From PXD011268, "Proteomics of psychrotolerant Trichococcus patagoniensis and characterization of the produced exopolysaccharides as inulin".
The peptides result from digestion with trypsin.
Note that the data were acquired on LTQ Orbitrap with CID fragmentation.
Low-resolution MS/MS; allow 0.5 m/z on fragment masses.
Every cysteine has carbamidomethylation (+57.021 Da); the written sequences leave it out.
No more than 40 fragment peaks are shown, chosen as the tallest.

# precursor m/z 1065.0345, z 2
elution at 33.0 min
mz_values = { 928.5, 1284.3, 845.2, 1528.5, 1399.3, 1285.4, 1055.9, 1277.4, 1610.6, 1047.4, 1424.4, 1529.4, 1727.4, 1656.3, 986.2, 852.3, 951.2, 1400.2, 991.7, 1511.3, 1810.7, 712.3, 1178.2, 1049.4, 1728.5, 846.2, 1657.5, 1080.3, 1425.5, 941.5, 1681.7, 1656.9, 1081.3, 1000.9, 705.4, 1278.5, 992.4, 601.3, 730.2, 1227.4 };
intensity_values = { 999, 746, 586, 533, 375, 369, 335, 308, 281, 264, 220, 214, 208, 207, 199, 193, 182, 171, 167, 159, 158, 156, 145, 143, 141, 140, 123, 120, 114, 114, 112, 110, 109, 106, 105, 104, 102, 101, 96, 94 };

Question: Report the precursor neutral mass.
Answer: M = (m/z − 1.00728) × 2 = 2128.054 Da.

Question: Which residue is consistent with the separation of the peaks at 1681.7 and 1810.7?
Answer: Peak-to-peak difference 129.0; matches glutamate (E), residue mass 129.0.

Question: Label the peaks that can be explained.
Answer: y17^2 = 928.5; y12 = 1284.3; b8 = 845.2; y14 = 1528.5; y13 = 1399.3; y12 13C = 1285.4; prec-H2O^2 = 1055.9; b12 = 1277.4; b15 = 1610.6; b13 = 1424.4; y14 13C = 1529.4; y16 = 1727.4; y18^2 = 986.2; y8 = 852.3; y9 = 951.2; y13 13C = 1400.2; b19^2 = 991.7; b14 = 1511.3; b17 = 1810.7; b11 = 1178.2; b10 = 1049.4; y16 13C = 1728.5; b8 13C = 846.2; y10 = 1080.3; b13 13C = 1425.5; b16 = 1681.7; b12 13C = 1278.5; b6 = 601.3; b7 = 730.2; y11 = 1227.4

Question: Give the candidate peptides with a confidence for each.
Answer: SADKAKEDGFEVFSVAEATK, confident, 99%